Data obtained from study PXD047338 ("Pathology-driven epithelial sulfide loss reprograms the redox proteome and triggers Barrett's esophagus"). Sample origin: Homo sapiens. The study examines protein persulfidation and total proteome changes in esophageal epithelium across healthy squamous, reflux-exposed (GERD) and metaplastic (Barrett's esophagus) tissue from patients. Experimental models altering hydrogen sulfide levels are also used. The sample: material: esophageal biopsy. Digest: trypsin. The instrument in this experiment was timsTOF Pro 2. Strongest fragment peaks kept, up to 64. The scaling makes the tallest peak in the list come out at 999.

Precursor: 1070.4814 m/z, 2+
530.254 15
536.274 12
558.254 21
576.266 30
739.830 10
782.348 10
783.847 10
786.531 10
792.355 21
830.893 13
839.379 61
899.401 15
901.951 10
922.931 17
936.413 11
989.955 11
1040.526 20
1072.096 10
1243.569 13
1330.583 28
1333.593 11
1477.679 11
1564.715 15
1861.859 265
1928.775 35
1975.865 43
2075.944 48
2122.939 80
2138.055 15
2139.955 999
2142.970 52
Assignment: YDPSISFSGM[+15.9949]SLSDTM[+15.9949]TLR
Confidence: 90%
Close rivals: none close
Theoretical neutral mass: 2138.9500 Da | Backbone bonds with an ion: 6 of 18 | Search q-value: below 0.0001 | Protein: Beta/gamma crystallin domain-containing protein 1 (CRYBG1, Q9Y4K1) | Protein positions: 1400-1418 | Measured neutral mass: 2138.948 Da | Residues the ladder does not order: Y1-D2, P3-I5, G9-L12, S13-R19
Fragment annotation: y7 at 839.379 | y11 at 1243.569 | y12 at 1330.583 | y13 at 1477.679 | y14 at 1564.715 | y17 at 1861.859 | b5 at 576.266 | y15-NH3++ at 830.893 | y17-NH3++ at 922.931 | b5-H2O at 558.254 | b7-H2O at 792.355 | b9-H2O at 936.413 | p at 2139.955